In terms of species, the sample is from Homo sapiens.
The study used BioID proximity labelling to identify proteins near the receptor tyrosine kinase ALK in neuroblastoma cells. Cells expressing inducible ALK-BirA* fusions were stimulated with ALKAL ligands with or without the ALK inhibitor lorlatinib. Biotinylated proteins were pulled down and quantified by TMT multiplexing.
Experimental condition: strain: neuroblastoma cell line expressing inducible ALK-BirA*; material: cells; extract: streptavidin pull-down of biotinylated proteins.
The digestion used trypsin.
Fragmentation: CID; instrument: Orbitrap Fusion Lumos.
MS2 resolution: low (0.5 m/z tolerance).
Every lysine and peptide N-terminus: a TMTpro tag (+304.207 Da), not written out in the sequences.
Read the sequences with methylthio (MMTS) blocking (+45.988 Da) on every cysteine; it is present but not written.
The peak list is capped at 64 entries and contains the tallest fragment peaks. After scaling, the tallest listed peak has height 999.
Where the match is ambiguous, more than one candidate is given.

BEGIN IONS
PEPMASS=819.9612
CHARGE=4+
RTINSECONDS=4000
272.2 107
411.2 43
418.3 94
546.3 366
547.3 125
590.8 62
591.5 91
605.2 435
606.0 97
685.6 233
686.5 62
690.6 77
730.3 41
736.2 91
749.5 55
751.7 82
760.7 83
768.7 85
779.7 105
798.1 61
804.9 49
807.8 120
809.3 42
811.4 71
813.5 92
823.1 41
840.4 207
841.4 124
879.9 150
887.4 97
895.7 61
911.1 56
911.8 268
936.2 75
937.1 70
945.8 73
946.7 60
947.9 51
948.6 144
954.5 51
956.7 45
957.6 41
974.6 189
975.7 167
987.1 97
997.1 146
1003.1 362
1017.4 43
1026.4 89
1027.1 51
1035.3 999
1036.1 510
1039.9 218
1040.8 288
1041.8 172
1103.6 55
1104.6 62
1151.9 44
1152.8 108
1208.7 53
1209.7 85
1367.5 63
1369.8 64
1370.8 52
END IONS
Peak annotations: 272.2 [y(2) +PR]; 840.4 [y(8)]; 1369.8 [y(10) +PK]; 685.6 [y(10)^2+]; 779.7 [y(12)^2+ +ST]; 823.1 [y(13)^2+ +S]; 879.9 [y(14)^2+ +L]; 936.2 [y(15)^2+ +L]; 1035.3 [y(17)^2+ +PT]; 1103.6 [y(18)^2+ +H]; 768.7 [y(19)^3+ +P]; 418.3 [b(1) +L]; 546.3 [b(2) +Q]; 887.4 [b(5) +PPF]; 974.6 [b(6) +S]; 1208.7 [b(8) +PH]; 605.2 [b(8)^2+]; 760.7 [b(11)^2+ +PTL]; 954.5 [b(15)^2+]; 1003.1 [b(16)^2+ +P]; 813.5 [b(17)^3+ +K]; 736.2 [y(18)^3+ or y(11)^2+]; 547.3 [b(2) 13C]; 841.4 [y(8) 13C]; 1370.8 [y(10) 13C]
Sequence: LQPPFSPHPTLLSSTPKPPGTSEPR
Match probability: 99%
PTMs: only the fixed ones | Chemical formula: C137[13C]14H240N34[15N]4O42 | Precursor mass error: -0.2 ppm | Explained intensity: 52% | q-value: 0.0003 | Species: Homo sapiens | Observed mass: 3275.816 Da | Stretches of unproven order: P3-F5, P9-T10, S14-T15, P18-E23, P24-R25